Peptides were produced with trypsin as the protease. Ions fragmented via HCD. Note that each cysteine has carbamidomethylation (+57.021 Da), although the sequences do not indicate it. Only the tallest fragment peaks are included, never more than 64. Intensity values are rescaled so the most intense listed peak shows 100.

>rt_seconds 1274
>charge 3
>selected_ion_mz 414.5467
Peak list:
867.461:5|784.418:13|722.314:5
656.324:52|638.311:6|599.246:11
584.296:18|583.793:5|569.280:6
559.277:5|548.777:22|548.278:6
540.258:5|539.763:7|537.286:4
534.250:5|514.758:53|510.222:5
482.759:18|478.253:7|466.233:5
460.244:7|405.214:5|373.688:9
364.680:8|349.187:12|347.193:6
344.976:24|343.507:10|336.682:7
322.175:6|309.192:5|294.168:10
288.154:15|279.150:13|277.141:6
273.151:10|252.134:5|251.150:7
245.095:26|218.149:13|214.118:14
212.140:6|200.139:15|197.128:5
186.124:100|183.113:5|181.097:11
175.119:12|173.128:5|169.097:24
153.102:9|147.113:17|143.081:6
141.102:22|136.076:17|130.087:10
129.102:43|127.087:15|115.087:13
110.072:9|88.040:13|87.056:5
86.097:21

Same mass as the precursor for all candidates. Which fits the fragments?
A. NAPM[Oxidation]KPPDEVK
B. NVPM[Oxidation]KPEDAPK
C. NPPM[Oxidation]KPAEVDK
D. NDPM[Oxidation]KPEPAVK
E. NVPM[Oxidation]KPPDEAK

Candidate E, NVPM[Oxidation]KPPDEAK. Count of matched b and y ions: 1 for A, 7 for B, 2 for C, 1 for D and 9 for E.

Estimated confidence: very strong, 99%
Fragment matches:
- a1+, 87.056
- imm(D), 88.040
- y1-H2O+, 129.102
- y1-NH3+, 130.087
- y1+, 147.113
- a2+, 186.124
- y2-H2O+, 200.139
- b2+, 214.118
- y2+, 218.149
- y9+++, 343.507
- y3+, 347.193
- y8++, 466.233
- y9-CH4SO++, 482.759
- int. PPDEA, 510.222
- y9++, 514.758
- y5+, 559.277
- b5-NH3+, 569.280
- y6-H2O+, 638.311
- y6+, 656.324
- y7+, 784.418
- y8-CH4SO+, 867.461